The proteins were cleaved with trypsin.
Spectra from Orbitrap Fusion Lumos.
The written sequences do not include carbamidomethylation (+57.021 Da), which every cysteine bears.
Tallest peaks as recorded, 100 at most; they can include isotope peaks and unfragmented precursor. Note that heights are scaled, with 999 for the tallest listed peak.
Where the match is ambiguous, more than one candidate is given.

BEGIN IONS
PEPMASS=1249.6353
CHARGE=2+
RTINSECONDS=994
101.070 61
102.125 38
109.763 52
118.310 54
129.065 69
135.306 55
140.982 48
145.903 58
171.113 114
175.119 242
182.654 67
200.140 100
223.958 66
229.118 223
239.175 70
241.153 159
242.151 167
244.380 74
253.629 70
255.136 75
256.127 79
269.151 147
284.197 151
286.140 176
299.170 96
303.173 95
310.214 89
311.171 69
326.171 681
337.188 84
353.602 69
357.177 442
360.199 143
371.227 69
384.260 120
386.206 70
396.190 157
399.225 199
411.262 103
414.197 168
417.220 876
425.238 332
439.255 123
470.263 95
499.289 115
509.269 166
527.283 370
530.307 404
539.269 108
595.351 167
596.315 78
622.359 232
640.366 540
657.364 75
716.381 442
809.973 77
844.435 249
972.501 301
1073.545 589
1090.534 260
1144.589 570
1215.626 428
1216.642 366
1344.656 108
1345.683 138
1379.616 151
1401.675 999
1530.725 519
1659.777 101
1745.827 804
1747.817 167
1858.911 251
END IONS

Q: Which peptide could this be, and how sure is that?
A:
1) GALDLGLLSQEGEAATQQWLGGQR	0.99

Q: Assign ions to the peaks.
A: 175.119 y1, 303.173 y2, 360.199 y3, 417.220 y4, 530.307 y5, 716.381 y6, 844.435 y7, 972.501 y8, 1073.545 y9, 1144.589 y10, 1215.626 y11, 1344.656 y12, 1401.675 y13, 1530.725 y14, 1745.827 y16, 1858.911 y17, 129.065 b2, 242.151 b3, 357.177 b4, 470.263 b5, 527.283 b6, 640.366 b7, 509.269 b6-H2O, 622.359 b7-H2O, 101.070 a2, 499.289 a6, 171.113 LG internal, 229.118 LD internal, 284.197 LGL internal, 286.140 DLG internal, 371.227 GLLS internal, 399.225 LDLG internal

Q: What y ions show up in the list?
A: y1, y2, y3, y4, y5, y6, y7, y8, y9, y10, y11, y12, y13, y14, y16 and y17.